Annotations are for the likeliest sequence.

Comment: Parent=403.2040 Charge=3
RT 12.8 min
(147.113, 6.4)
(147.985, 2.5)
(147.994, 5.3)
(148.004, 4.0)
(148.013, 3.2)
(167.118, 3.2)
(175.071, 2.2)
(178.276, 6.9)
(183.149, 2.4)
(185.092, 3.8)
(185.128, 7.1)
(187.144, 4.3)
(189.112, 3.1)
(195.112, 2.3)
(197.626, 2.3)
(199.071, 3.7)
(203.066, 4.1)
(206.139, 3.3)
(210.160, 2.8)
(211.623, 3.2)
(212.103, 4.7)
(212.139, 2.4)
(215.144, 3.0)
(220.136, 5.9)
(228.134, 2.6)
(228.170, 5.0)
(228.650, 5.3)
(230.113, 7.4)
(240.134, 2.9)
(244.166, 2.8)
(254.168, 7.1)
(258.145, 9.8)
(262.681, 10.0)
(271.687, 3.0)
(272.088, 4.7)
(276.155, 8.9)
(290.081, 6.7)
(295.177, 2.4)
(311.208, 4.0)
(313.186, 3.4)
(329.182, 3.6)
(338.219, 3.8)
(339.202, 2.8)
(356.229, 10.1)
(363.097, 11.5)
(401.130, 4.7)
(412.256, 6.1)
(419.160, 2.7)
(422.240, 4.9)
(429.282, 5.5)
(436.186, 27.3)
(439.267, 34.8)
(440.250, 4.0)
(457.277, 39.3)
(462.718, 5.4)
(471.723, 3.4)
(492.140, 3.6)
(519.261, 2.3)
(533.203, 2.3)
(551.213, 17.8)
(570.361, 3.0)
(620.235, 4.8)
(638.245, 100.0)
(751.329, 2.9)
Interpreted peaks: 638.245 y5, 457.277 b4, 439.267 b4-H2O, 436.186 y3, 551.213 y4, 363.097 int SDC(cam), 356.229 b3, 258.145 y2-H2O, 276.155 y2, 230.113 int QT, 290.081 int C(cam)E, 147.113 y1, 220.136 b4-H2O^2, 429.282 a4, 228.170 b2, 620.235 y5-H2O, 212.103 int QT-H2O, 203.066 int SD, 440.250 b4-NH3, 338.219 b3-H2O, 329.182 int VQT, 492.140 int SDC(cam)E, 570.361 b5, 751.329 y6, 210.160 b2-H2O, 339.202 b3-NH3, 419.160 y3-NH3, 228.134 int VQ, 533.203 y4-H2O, 175.071 int SD-CO
Match: KVQTISDC(cam)EK [near certain]
Modifications: carbamidomethylation on C8
Formula: C49H86N14O19S
Matched intensity: 71%
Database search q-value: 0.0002
Source protein: DNA annealing helicase and endonuclease ZRANB3 (ZRANB3, Q5FWF4)
Position in protein: 677-686
Measured neutral mass: 1206.590 Da
Residues the ladder does not order: K1-V2

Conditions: The study covers Homo sapiens and Mus musculus. Recorded for this sample: genotype: JMJD5 wild type. Cleavage enzyme: trypsin. The measurements used Orbitrap Fusion Lumos as the mass spectrometer and HCD for fragmentation.